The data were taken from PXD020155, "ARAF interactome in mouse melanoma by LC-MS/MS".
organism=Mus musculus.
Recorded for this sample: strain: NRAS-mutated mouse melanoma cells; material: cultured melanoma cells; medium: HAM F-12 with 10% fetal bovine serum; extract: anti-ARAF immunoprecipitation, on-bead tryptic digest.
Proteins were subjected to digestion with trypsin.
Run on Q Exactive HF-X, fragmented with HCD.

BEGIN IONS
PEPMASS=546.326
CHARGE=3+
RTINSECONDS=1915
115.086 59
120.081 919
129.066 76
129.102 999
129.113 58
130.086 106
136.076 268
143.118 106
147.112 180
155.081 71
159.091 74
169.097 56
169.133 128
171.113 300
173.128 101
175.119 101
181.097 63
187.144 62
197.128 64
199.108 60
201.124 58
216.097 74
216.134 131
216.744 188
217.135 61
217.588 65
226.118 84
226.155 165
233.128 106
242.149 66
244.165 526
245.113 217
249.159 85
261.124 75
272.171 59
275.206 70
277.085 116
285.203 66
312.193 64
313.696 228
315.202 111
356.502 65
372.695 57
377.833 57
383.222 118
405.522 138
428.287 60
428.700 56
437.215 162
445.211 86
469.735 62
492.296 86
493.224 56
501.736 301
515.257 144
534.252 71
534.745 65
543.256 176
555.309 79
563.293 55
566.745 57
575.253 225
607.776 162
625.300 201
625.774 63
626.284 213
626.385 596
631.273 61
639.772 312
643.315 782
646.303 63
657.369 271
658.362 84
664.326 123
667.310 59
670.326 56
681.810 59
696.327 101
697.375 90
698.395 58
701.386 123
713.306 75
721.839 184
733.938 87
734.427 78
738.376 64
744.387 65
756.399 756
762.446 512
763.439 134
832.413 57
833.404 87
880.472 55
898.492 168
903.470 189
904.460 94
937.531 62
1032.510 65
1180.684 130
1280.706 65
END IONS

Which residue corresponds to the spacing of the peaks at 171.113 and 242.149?
Delta = 71.036; match: alanine (A) (residue mass 71.037).

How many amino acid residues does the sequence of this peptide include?
The peptide has 16 residues.

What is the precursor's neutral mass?
1635.956 Da, i.e. (m/z − 1.00728) × 3.

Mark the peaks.
147.112 y1 +K
244.165 y2 +P
315.202 y3 +A
428.287 y4 +L
626.385 y6 +PT
313.696 y6++
1180.684 y11
733.938 y14++ +ASK
762.446 y15++ +G
171.113 b2 +LG
242.149 b3 +A
129.102 y1-H2O
130.086 y1-NH3
226.155 y2-H2O
937.531 y9-H2O
143.118 a2
216.097 internal-GAS
312.193 internal-PTL
555.309 internal-PKETV

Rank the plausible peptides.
{"LGASKPKETVPTLAPK": "99%"}
Likely also present: RKPM[+15.9949]SQEEM[+15.9949]EFIQRGGPE, charge 4, m/z 546.01; its peaks: y2 245.113, b2 285.203, y5 515.257, y6 643.315, y7 756.399, y8 903.470, y9 1032.510